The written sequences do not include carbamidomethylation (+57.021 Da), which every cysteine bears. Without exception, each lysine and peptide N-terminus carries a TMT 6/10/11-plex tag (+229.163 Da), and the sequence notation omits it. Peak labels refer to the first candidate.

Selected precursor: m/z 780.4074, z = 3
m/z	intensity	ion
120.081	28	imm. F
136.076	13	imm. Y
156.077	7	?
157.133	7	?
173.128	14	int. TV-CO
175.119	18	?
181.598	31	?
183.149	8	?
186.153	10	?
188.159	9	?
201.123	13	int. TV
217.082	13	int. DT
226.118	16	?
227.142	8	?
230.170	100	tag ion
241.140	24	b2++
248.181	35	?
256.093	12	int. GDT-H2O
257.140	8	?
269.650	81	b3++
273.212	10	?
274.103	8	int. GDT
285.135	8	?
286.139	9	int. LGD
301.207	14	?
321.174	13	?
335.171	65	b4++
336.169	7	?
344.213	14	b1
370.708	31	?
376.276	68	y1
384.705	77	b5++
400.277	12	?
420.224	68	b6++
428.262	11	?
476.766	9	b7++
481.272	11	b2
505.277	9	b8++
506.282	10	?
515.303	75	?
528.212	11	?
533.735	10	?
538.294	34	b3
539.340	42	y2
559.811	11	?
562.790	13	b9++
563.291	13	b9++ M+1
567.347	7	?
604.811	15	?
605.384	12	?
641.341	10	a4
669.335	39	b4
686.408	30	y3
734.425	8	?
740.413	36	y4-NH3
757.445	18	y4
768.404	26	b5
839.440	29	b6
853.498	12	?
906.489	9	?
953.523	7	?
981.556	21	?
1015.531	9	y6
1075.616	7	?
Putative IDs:
1. NHGMVALGDTVEEAFYK [99%]
PTMs: only the fixed ones; Precursor error: -1.3 ppm; Matched intensity: 66%; Bonds covered: 14 of 16; Protein's organism: Rattus norvegicus

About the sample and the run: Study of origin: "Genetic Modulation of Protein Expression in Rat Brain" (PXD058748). The sample originates from Rattus norvegicus. Sample details: material: whole brain. Digestion was done with trypsin. Measured on Orbitrap Fusion (HCD).